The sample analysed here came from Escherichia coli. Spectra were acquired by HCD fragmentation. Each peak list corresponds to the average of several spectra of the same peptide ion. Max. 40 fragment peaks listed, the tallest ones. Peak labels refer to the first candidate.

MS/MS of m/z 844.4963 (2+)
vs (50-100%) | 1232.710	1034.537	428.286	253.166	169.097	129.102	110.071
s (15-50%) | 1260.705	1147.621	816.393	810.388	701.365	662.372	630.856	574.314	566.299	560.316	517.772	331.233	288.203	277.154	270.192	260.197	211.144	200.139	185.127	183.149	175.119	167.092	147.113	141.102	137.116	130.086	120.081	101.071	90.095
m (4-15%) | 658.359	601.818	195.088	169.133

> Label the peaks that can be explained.
147.113: y_1 +K
260.197: y_2 +L
331.233: y_3 +A
428.286: y_4 +P
270.192: b_2 +LR
662.372: b_6
1034.537: b_9 +KED
517.772: b_9++
1147.621: b_10 +I
574.314: b_10++
1260.705: b_11 +L
630.856: b_11++
129.102: y_1-H2O
130.086: y_1-NH3
253.166: b_2-NH3
1232.710: a_11
141.102: int. PA-CO
169.097: int. PA
183.149: int. LP-CO
185.127: int. AL
211.144: int. LP
110.071: Imm-H

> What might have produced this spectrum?
LRPGTHKEDILPALK
Assignment confidence: 99%
Also possible: none

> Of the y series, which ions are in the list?
y1, y2, y3 and y4.

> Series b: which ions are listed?
b2, b6, b9, b10 and b11.

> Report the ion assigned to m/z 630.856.
It is b_11++ at m/z 630.856: the first 11 residues (LRPGTHKEDIL), charge 2+.